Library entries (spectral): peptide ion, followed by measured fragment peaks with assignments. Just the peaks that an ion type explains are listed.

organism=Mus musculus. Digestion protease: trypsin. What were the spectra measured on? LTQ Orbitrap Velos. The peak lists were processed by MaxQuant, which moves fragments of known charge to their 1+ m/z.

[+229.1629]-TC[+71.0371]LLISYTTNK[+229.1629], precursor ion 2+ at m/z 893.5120
136.078 : 4 "immonium Y",
230.174 : 100 "cleaved tag",
260.149 : 4 "C[+71.0371]L-CO internal",
288.144 : 5 "C[+71.0371]L internal",
303.229 : 13 "a1",
331.224 : 24 "b1",
376.283 : 22 "y1",
401.229 : 6 "C[+71.0371]LL internal",
477.280 : 15 "a2",
490.327 : 10 "y2",
505.273 : 35 "b2",
590.367 : 38 "a3",
618.360 : 52 "b3",
692.426 : 13 "y4",
703.448 : 13 "a4",
731.445 : 72 "b4",
844.530 : 23 "b5",
855.487 : 12 "y5",
913.549 : 6 "b6-H2O",
931.565 : 19 "b6",
942.526 : 40 "y6",
1055.609 : 20 "y7",
1168.700 : 14 "y8",
1195.673 : 5 "b8",
1786.047 : 32 "prec"
Match confidence: 99%

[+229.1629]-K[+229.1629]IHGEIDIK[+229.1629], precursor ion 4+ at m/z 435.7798
229.120 : 4 "ID internal",
245.185 : 5 "y2 2+",
350.761 : 5 "b2 2+",
359.240 : 3 "y4 2+",
376.279 : 89 "y1",
431.281 : 4 "prec-H2O 4+",
447.803 : 9 "b4 2+",
489.363 : 40 "y2",
568.868 : 10 "b6 2+",
604.392 : 61 "y3",
717.479 : 6 "y4",
837.579 : 9 "b3",
995.645 : 7 "a5",
1023.643 : 78 "b5",
1108.732 : 9 "a6",
1136.726 : 3 "b6",
1251.756 : 100 "b7",
1740.109 : 10 "prec"
Match confidence: 99%

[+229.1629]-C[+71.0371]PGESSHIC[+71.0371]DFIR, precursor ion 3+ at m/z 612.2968
110.071 : 100 "immonium H",
120.081 : 27 "immonium F",
175.119 : 18 "y1",
230.170 : 28 "cleaved tag",
404.217 : 20 "b1",
435.268 : 23 "y3",
499.731 : 27 "b7 2+",
687.331 : 18 "b4",
716.339 : 11 "y12 2+",
724.344 : 79 "y5",
746.372 : 6 "a5",
774.357 : 14 "b5",
837.430 : 52 "y6",
861.402 : 51 "b6",
974.489 : 26 "y7"
Match confidence: 99%

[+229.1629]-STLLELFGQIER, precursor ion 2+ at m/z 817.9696
101.070 : 12 "immonium Q",
102.054 : 6 "immonium E",
112.086 : 7 "immonium R-NH3",
120.080 : 39 "immonium F",
158.091 : 10 "y1-NH3",
175.118 : 72 "y1",
186.086 : 14 "GQ internal",
197.127 : 5 "TL-H2O internal",
215.138 : 9 "TL internal",
230.168 : 66 "cleaved tag",
233.163 : 5 "LF-CO internal",
243.132 : 14 "LE internal",
261.155 : 6 "LF internal",
287.134 : 8 "y2-NH3",
289.205 : 15 "a1",
304.160 : 6 "y2",
317.200 : 30 "b1",
333.153 : 9 "FGQ internal",
356.216 : 5 "LLE internal",
390.251 : 10 "a2",
417.239 : 5 "y3",
418.246 : 37 "b2",
446.235 : 4 "LFGQ internal",
457.260 : 4 "TLLE internal",
503.333 : 14 "a3",
513.321 : 3 "b3-H2O",
531.329 : 43 "b3",
602.323 : 8 "y5",
616.416 : 4 "a4",
644.413 : 39 "b4",
745.458 : 6 "a5",
749.385 : 13 "y6",
773.454 : 91 "b5",
862.472 : 38 "y7",
886.537 : 48 "b6",
991.513 : 33 "y8",
1033.605 : 11 "b7",
1090.627 : 12 "b8",
1104.594 : 21 "y9",
1217.683 : 34 "y10",
1318.724 : 22 "y11",
1634.919 : 100 "prec"
Match confidence: 99%